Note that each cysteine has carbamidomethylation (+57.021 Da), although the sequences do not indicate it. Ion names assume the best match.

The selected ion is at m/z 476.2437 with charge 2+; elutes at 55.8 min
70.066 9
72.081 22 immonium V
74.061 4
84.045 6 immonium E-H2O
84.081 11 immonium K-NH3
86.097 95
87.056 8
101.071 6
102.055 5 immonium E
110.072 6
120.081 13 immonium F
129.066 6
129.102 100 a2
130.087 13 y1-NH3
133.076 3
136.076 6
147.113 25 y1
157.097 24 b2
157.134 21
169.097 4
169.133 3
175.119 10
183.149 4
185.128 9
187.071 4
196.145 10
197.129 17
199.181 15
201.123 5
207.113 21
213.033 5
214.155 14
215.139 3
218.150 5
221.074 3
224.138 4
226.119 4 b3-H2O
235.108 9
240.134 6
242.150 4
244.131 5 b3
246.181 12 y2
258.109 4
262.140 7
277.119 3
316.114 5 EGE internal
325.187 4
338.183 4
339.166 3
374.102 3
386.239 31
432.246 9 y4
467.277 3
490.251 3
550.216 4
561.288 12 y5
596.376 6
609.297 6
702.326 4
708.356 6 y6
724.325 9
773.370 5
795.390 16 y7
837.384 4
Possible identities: {"GVSFEGEVK": 0.99}
Mods: none
Monoisotopic mass: 950.4709 Da
Precursor error: +2.0 ppm
Explained intensity: 40%
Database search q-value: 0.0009
Neutral mass: 950.473 Da
Residues whose order the peaks leave open: G1-V2, G6-E7

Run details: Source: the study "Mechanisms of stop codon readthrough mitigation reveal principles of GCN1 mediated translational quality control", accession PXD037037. The study covers Caenorhabditis elegans and Homo sapiens. Digestion was done with trypsin. The spectra come from Q Exactive HF, and fragmentation was by HCD.